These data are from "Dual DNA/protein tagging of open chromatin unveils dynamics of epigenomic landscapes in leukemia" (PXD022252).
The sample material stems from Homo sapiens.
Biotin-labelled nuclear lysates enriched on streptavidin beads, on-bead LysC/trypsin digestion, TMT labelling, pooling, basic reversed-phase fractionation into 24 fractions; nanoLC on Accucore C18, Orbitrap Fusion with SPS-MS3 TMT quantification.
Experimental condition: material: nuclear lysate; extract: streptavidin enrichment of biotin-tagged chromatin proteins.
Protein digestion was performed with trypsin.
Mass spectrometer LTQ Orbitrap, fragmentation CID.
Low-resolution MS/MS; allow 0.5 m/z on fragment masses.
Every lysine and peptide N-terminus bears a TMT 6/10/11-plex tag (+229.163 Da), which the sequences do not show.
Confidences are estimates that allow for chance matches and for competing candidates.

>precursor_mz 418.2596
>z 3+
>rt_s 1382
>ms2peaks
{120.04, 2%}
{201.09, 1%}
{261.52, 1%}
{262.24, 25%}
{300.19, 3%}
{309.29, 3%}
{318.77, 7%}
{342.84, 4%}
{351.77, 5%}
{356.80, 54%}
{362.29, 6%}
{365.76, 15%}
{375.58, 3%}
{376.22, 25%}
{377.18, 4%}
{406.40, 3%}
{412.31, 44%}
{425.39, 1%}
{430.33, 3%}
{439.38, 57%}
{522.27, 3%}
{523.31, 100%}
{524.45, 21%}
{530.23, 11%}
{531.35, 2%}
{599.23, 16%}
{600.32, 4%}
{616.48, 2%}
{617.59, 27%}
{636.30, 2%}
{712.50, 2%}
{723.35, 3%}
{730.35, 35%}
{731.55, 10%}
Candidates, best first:
#1 QTASIFK (secure)
Mods: only the fixed ones
Chemical formula: C52[13C]8H99N11[15N]2O15
Calculated mass: 1251.7593 Da
Share of listed intensity explained: 90%
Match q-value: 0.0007
Precursor neutral mass: 1251.757 Da
Peak annotations: [(120.04, "F immonium"), (262.24, "y2 2+"), (300.19, "b4-H2O 2+"), (309.29, "b4 2+"), (318.77, "y3 2+"), (356.80, "b5-H2O 2+"), (362.29, "y4 2+"), (365.76, "b5 2+"), (376.22, "y1"), (377.18, "y1 iso1"), (412.31, "parent-H2O 3+"), (430.33, "b6-H2O 2+"), (439.38, "b6 2+"), (523.31, "y2"), (524.45, "y2 iso1"), (530.23, "b3"), (531.35, "b3 iso1"), (599.23, "b4-H2O"), (600.32, "b4-H2O iso1"), (636.30, "y3"), (723.35, "y4"), (730.35, "b5"), (731.55, "b5 iso1")]